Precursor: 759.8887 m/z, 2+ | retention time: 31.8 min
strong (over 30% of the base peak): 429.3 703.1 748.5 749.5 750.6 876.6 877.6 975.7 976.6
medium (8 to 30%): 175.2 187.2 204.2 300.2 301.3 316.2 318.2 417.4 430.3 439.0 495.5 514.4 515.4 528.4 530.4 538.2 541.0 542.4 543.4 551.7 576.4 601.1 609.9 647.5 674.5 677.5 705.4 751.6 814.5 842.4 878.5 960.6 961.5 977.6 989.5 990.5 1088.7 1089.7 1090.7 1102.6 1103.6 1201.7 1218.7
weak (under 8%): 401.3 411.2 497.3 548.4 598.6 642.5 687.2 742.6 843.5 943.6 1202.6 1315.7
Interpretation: [-17.0265]-QLVDHEHFLVNGK, 0.99
Chemical formula: C69H103N19O20; Calculated monoisotopic mass: 1517.7627 Da; Precursor error: +0.1 ppm; Explained intensity: 27%; Measured neutral mass: 1517.763 Da; Order not shown by the fragments: Q1-V3, G12-K13
Peak assignments: 204.2 is y2, 318.2 is y3, 417.4 is y4, 530.4 is y5, 677.5 is y6, 814.5 is y7, 943.6 is y8, 541.0 is y9++, 598.6 is y10++, 576.4 is b5, 705.4 is b6, 842.4 is b7, 989.5 is b8, 495.5 is b8++, 1102.6 is b9, 1201.7 is b10, 1315.7 is b11, 187.2 is y2-NH3, 300.2 is y3-H2O, 301.3 is y3-NH3, 411.2 is a4, 548.4 is a5, 961.5 is a8, 843.5 is b7 iso1, 990.5 is b8 iso1, 1103.6 is b9 iso1, 1202.6 is b10 iso1

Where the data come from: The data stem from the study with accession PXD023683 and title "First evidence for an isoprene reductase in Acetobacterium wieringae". Conditions of this sample: organism: enrichment culture (Acetobacterium wieringae and Comamonas sp.); material: cells; medium: H2/bicarbonate minimal medium; treatment: no isoprene; time: 10 days. The sample was digested using trypsin. Fragmentation was carried out by HCD, with Orbitrap Fusion Lumos as the instrument. MS2 resolution: low (0.5 m/z tolerance).